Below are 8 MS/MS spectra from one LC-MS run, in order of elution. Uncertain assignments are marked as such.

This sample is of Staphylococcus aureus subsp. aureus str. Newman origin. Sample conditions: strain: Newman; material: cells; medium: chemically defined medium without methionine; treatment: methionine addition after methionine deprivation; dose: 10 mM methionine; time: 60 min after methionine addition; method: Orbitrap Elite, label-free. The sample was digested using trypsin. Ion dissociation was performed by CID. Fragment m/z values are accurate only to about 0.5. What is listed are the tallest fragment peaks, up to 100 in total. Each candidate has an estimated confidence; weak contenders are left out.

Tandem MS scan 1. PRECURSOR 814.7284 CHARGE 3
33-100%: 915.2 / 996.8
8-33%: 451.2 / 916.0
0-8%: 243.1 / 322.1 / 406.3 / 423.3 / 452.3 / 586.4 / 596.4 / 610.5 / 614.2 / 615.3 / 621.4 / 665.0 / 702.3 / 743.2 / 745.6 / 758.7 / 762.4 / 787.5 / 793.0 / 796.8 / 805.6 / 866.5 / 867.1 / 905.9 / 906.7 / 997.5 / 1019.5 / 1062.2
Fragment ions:
451.2: b4
452.3: b4 M+1
610.5: y17^3
614.2: b5
615.3: b5 M+1
665.0: y18^3
743.2: y14^2
745.6: y20^3
915.2: y17^2
996.8: y18^2
Match: (pyro)-QPLEYPSC(cam)GSVFQRPPGHFAGK (good, 90%)
Modifications: cyclisation to pyroglutamate on the N-terminus and carbamidomethylation on C8; Explained intensity: 75%; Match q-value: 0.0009; Neutral mass: 2441.163 Da

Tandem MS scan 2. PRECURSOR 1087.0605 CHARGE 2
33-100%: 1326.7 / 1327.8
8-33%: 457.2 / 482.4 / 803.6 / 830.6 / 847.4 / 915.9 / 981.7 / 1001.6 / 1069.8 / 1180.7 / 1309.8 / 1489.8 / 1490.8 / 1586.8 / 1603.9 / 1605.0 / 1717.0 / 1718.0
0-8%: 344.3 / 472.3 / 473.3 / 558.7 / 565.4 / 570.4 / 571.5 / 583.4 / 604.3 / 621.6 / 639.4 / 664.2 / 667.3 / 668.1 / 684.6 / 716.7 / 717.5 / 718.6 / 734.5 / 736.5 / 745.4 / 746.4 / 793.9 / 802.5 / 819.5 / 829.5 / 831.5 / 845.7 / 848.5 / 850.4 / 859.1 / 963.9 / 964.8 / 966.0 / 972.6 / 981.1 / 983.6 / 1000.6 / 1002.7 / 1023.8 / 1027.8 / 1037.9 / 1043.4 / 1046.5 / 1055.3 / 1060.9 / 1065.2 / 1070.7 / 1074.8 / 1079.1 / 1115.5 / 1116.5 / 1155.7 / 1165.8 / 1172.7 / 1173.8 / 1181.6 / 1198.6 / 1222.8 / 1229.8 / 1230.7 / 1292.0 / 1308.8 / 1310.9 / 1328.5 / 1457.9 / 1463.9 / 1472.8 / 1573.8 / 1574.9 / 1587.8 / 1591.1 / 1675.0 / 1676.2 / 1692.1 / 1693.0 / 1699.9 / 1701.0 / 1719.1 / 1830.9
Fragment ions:
344.3: b3
457.2: b4
482.4: y4
565.4: y5-18
570.4: b5
583.4: y5
684.6: b6
746.4: y6
802.5: y14^2
803.6: y7
819.5: a7
829.5: b7-18
830.6: b7-17
831.5: b7-17 M+1
847.4: b7
848.5: b7 M+1
859.1: y15^2
915.9: y16^2
981.1: y17^2
983.6: y9-18
1001.6: y9
1002.7: y9 M+1
1155.7: b10-17
1172.7: b10
1173.8: b10 M+1
1308.8: y12-18
1309.8: y12-17
1310.9: y12-17 M+1
1326.7: y12
1327.8: y12 M+1
1472.8: y13-17
1489.8: y13
1490.8: y13 M+1
1573.8: b14-17
1574.9: b14-17 M+1
1586.8: y14-17
1587.8: y14-17 M+1
1603.9: y14
1605.0: y14 M+1
1692.1: b15
1693.0: b15 M+1
1699.9: y15-17
1701.0: y15-17 M+1
1717.0: y15
1718.0: y15 M+1
Match: VIMILNYPNNPTGYTPTHK (firm, 99%)
Modifications: none; Explained intensity: 71%; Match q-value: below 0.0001; Neutral mass: 2172.106 Da

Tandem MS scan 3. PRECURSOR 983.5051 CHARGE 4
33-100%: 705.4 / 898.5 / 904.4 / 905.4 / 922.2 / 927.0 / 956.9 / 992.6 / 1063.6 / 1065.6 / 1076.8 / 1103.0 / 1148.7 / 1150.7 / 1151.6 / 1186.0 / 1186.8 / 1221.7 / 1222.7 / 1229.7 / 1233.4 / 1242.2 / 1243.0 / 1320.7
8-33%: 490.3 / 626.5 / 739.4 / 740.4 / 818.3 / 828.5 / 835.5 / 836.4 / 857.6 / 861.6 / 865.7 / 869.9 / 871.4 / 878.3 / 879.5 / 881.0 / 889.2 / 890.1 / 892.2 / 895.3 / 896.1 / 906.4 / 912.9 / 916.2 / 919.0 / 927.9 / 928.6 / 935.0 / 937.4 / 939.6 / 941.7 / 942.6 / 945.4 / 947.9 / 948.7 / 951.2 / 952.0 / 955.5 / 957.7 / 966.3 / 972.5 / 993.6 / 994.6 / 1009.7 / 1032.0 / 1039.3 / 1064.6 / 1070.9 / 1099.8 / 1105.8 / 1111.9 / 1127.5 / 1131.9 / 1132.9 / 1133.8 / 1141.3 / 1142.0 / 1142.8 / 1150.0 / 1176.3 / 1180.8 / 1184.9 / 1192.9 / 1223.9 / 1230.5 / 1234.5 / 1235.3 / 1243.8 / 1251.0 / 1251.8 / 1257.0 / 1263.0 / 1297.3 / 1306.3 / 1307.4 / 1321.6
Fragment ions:
490.3: y4
626.5: b5
705.4: y6
835.5: b14^2
904.4: b24^3
948.7: b16^2
955.5: b8
956.9: b26^3
992.6: y9
993.6: y9 M+1
1063.6: y10
1064.6: y10 M+1
1103.0: y31^3
1105.8: b19^2
1141.3: b20^2
1150.7: y11
1151.6: y11 M+1
1184.9: b21^2
1221.7: y12
1222.7: y12 M+1
1242.2: b22^2
1306.3: b23^2
1320.7: y13
1321.6: y13 M+1
Match: EVFIHLTDKSETIRPELSNASDKVASASSLSQDEVK (firm, 99%)
Modifications: none; Explained intensity: 36%; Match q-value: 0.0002; Neutral mass: 3929.991 Da

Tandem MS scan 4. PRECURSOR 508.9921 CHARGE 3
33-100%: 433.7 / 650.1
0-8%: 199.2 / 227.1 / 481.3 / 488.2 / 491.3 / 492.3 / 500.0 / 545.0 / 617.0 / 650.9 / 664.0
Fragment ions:
199.2: a2
227.1: b2
433.7: y11^3
545.0: y9^2
650.1: y11^2
Match: ILPLPHIIDIPKR (tentative, 60%); alternatively something else (tentative, 40%)
Neutral mass: 1523.954 Da

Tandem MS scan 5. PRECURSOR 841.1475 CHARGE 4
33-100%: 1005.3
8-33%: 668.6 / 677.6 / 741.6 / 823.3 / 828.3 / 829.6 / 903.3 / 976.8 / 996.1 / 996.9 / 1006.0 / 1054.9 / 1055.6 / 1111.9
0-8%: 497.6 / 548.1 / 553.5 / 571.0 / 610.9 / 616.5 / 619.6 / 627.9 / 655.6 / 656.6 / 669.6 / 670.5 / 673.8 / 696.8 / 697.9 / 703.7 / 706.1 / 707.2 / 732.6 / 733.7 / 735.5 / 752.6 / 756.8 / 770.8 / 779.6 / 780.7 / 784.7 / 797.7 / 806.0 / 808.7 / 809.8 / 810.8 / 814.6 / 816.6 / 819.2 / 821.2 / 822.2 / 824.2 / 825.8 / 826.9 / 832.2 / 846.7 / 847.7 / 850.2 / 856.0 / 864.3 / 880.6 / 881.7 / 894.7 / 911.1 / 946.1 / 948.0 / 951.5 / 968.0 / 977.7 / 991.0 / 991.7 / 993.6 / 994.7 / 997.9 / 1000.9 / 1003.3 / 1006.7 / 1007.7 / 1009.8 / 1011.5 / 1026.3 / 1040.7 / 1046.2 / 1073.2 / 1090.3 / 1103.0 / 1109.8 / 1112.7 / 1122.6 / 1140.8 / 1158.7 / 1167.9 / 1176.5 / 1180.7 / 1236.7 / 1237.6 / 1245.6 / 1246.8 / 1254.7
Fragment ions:
677.6: b11^2
741.6: y12^2 or y19^3
828.3: b21^3
829.6: y14-18^2
864.3: b7
903.3: y15^2
976.8: y16^2
996.1: y17-18^2
1005.3: y17^2
1011.5: b8
1054.9: y18^2
1111.9: y19^2
1245.6: y10
1246.8: y10 M+1
Match: ELLHQENFENVGFEGHHVSYDTYLELNK (firm, 99%)
Modifications: none; Explained intensity: 41%; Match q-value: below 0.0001; Neutral mass: 3360.561 Da

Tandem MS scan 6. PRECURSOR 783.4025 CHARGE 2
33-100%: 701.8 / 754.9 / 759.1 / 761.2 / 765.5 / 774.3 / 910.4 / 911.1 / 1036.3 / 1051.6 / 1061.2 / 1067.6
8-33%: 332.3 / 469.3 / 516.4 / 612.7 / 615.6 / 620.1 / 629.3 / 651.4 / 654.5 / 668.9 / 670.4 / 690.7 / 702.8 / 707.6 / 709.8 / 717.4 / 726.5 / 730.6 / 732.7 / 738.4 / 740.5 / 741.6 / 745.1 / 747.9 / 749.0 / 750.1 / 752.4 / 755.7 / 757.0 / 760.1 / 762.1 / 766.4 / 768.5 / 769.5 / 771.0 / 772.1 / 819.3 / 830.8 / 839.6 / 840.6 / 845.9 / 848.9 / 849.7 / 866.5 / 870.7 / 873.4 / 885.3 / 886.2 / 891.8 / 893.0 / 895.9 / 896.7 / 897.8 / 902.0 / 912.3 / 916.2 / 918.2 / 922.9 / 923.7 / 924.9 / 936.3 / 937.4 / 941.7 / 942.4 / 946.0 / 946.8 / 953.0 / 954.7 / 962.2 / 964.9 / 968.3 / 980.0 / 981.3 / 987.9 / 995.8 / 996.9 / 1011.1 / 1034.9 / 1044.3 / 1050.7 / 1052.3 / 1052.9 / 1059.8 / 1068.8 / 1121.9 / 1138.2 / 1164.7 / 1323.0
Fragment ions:
332.3: y3
516.4: y5
774.3: precursor-18^2
1051.6: y9
1164.7: y10
Match: DQGTIC(cam)IYVAIGQK (good, 90%)
Modifications: carbamidomethylation on C6; Explained intensity: 7%; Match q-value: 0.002; Neutral mass: 1564.790 Da

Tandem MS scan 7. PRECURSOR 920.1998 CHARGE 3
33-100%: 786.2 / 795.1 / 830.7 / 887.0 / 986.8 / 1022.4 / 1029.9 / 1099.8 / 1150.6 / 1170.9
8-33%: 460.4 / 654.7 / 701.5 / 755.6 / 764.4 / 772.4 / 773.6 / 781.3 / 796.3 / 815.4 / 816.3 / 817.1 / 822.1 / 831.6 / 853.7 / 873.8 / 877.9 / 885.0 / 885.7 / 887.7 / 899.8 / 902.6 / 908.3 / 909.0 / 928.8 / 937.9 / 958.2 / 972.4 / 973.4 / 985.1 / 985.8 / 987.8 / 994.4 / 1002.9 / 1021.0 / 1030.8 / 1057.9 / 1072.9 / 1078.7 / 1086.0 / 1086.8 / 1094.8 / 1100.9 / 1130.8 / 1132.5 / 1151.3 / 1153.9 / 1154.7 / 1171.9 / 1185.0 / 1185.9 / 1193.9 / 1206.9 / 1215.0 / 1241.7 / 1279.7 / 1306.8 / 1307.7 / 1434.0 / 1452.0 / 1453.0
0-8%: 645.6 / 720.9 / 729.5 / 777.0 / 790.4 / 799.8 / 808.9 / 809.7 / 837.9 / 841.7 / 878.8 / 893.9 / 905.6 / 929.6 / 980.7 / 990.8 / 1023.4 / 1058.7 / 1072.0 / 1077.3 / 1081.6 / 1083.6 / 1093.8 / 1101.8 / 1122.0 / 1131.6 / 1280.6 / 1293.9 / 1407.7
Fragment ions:
460.4: y4
654.7: y12^2
701.5: y6
755.6: b7
772.4: y7
773.6: y7 M+1
777.0: y15^2
786.2: b15-18^2
795.1: b15^2
815.4: y23^3
830.7: b16^2
885.7: y8
887.0: b17^2
928.8: b18-18^2
937.9: b18^2
980.7: b9
986.8: y9
987.8: y9 M+1
994.4: b19^2
1002.9: y19^2
1029.9: b20^2
1077.3: b21-18^2
1093.8: b10
1099.8: y10
1100.9: y10 M+1
1150.6: b22^2
1153.9: y11-17
1170.9: y11
1171.9: y11 M+1
1193.9: b23^2
1206.9: b11
1293.9: b12
1452.0: b14
1453.0: b14 M+1
Match: AEDAIVRPQIISGTHAITIALQSLLK (firm, 99%)
Modifications: none; Explained intensity: 52%; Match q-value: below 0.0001; Neutral mass: 2757.578 Da

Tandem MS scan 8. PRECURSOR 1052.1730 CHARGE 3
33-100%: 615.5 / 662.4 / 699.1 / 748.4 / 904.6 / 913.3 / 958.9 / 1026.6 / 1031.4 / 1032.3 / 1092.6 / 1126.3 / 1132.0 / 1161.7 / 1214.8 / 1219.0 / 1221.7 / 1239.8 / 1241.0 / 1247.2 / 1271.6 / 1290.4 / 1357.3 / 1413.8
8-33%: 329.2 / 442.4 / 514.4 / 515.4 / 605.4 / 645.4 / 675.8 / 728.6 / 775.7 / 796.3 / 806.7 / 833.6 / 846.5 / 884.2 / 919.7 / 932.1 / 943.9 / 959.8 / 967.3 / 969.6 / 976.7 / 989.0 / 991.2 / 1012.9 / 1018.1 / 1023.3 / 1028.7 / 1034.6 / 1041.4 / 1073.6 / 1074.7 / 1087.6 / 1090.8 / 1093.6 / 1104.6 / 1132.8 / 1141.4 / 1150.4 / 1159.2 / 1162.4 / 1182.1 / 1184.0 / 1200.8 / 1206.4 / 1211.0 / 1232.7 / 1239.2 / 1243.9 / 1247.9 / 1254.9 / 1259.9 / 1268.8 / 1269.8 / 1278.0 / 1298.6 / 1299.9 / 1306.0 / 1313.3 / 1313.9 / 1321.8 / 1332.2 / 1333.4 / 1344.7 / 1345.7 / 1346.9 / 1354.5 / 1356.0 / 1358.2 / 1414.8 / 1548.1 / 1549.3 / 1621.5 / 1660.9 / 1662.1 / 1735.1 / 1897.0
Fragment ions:
329.2: y3
442.4: y4
605.4: y5
645.4: y6-17
662.4: y6
775.7: y7
833.6: b8
884.2: b16^2
904.6: y8
958.9: y18^2
1012.9: b19^2
1032.3: y19^2
1074.7: b10-18
1092.6: b10
1093.6: b10 M+1
1126.3: b21^2
1132.0: y10
1132.8: y10 M+1
1161.7: y21^2
1221.7: b11-18
1239.8: b11
1241.0: b11 M+1
1247.2: b23^2
1254.9: y23^2
1259.9: y12
1357.3: b25^2
1413.8: b26^2
Match: SPLEGYSVC(cam)VFPDSLDEGANIEIGYLPGR (firm, 99%)
Modifications: carbamidomethylation on C9; Explained intensity: 39%; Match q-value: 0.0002; Neutral mass: 3153.497 Da